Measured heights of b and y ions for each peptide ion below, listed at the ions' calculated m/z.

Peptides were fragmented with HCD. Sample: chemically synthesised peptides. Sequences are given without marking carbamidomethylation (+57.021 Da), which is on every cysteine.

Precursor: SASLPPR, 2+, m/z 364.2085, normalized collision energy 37
159.076 (36) <b2>
175.119 (100) <y1>
246.108 (5) <b3>
272.172 (33) <y2>
369.224 (85) <y3>
482.309 (11) <y4>
569.341 (45) <y5>

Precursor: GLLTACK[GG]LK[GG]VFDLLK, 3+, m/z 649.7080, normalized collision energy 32
147.113 (32) <y1>
171.113 (51) <b2>
187.144 (12) <y3^2>
260.197 (25) <y2>
284.197 (22) <b3>
373.281 (24) <y3>
385.245 (9) <b4>
488.308 (19) <y4>
488.795 (8) <y7^2>
545.337 (8) <y8^2>
635.376 (53) <y5>
666.406 (26) <y9^2>
734.445 (61) <y6>
746.421 (66) <y10^2>
781.940 (67) <y11^2>
832.464 (100) <y12^2>
844.464 (36) <b13^2>
889.006 (47) <y13^2>
971.534 (4) <b8>
976.583 (54) <y7>
1089.667 (33) <y8>
1331.805 (13) <y9>
1491.835 (3) <y10>

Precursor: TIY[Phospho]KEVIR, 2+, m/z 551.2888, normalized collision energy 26
175.119 (19) <y1>
215.139 (23) <b2>
288.203 (11) <y2>
387.271 (11) <y3>
444.223 (95) <y6^2>
458.169 (16) <b3>
500.765 (28) <y7^2>
516.314 (18) <y4>
586.264 (4) <b4>
644.409 (23) <y5>
715.306 (6) <b5>
814.375 (9) <b6>
887.439 (100) <y6>
927.459 (9) <b7>
1000.523 (2) <y7>

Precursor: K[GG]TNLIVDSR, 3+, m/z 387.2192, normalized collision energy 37
175.119 (44) <y1>
262.151 (100) <y2>
344.193 (6) <b2>
377.178 (20) <y3>
458.236 (18) <b3>
476.246 (39) <y4>
571.320 (8) <b4>
589.330 (11) <y5>

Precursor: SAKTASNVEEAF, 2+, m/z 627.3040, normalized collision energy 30
159.076 (10) <b2>
166.086 (100) <y1>
237.123 (59) <y2>
287.171 (5) <b3>
330.669 (6) <b7^2>
366.166 (3) <y3>
380.203 (28) <b8^2>
388.219 (8) <b4>
444.725 (39) <b9^2>
459.256 (14) <b5>
509.246 (20) <b10^2>
544.765 (3) <b11^2>
546.288 (6) <b6>
660.331 (39) <b7>
759.400 (43) <b8>
888.442 (37) <b9>
1017.485 (33) <b10>
1088.522 (17) <b11>

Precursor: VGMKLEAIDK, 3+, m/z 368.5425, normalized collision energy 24
147.113 (8) <y1>
157.097 (4) <b2>
262.140 (13) <y2>
375.224 (4) <y3>
408.745 (22) <y7^2>
446.261 (9) <y4>
474.265 (10) <y8^2>
502.776 (100) <y9^2>
575.304 (10) <y5>
688.388 (28) <y6>
729.396 (2) <b7>
816.483 (13) <y7>

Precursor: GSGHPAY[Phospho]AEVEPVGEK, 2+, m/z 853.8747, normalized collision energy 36
147.113 (23) <y1>
276.155 (5) <y2>
333.177 (57) <y3>
339.141 (63) <b4>
432.245 (12) <y4>
436.194 (4) <b5>
475.674 (2) <b9^2>
507.231 (10) <b6>
529.298 (100) <y5>
658.341 (18) <y6>
684.808 (22) <y12^2>
750.261 (14) <b7>
757.409 (9) <y7>
821.298 (11) <b8>
886.452 (6) <y8>
950.340 (23) <b9>
957.489 (9) <y9>
1049.409 (17) <b10>
1178.451 (25) <b11>
1200.518 (7) <y10>
1271.556 (6) <y11>
1368.608 (30) <y12>
1374.573 (2) <b13>